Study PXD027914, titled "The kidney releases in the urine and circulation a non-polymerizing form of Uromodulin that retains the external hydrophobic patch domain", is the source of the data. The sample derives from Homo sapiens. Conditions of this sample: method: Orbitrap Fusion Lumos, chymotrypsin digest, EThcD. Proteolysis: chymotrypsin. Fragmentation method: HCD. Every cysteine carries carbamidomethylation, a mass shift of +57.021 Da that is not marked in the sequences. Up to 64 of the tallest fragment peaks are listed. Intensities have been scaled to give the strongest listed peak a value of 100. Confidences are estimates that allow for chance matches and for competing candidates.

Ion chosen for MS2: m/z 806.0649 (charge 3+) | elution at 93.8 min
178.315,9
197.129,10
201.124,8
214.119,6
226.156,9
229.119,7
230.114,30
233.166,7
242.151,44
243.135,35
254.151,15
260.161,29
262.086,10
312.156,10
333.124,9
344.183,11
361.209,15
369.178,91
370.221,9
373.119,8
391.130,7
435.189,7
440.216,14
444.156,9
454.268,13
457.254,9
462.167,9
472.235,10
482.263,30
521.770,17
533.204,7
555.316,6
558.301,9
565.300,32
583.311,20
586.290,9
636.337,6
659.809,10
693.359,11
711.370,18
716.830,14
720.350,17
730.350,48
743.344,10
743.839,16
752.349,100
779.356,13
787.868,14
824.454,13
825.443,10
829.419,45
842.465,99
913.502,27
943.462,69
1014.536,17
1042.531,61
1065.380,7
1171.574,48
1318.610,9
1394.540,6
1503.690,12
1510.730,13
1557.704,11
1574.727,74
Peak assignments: 260.161 is y2 | 361.209 is y3 | 842.465 is y8 | 913.502 is y9 | 370.221 is b3 | 457.254 is b4 | 558.301 is b5 | 730.350 is b7 | 829.419 is b8 | 943.462 is b9 | 472.235 is b9 2+ | 1042.531 is b10 | 521.770 is b10 2+ | 1171.574 is b11 | 586.290 is b11 2+ | 1318.610 is b12 | 659.809 is b12 2+ | 716.830 is b13 2+ | 1503.690 is b14 | 752.349 is b14 2+ | 1574.727 is b15 | 787.868 is b15 2+ | 242.151 is y2-H2O | 243.135 is y2-NH3 | 344.183 is y3-NH3 | 824.454 is y8-H2O | 825.443 is y8-NH3 | 743.344 is b14-H2O 2+ | 743.839 is b14-NH3 2+ | 1510.730 is b15-CH4SO | 1557.704 is b15-NH3 | 779.356 is b15-NH3 2+ | 1014.536 is a10 | 201.124 is VE-CO internal | 214.119 is NV internal | 229.119 is VE internal | 230.114 is TQ internal | 254.151 is PGV internal | 262.086 is M[Oxidation]N internal | 333.124 is M[Oxidation]NA internal | 369.178 is PGVD internal | 373.119 is EM[Oxidation]N-H2O internal | 391.130 is EM[Oxidation]N internal | 462.167 is EM[Oxidation]NA internal | 482.263 is PGVDL internal | 583.311 is PGVDLT internal
What it could be:
- RNVSTGDVNVEM[Oxidation]NAAPGVDLTQL | near certain
Formula: C99H166N30O38S
Calculated mass: 2415.1700 Da
Intensity explained: 86%
Bond coverage: 14 of 22
Precursor neutral mass: 2415.173 Da
Order not shown by the fragments: R1-V3, G6-D7, P16-L20, Q22-L23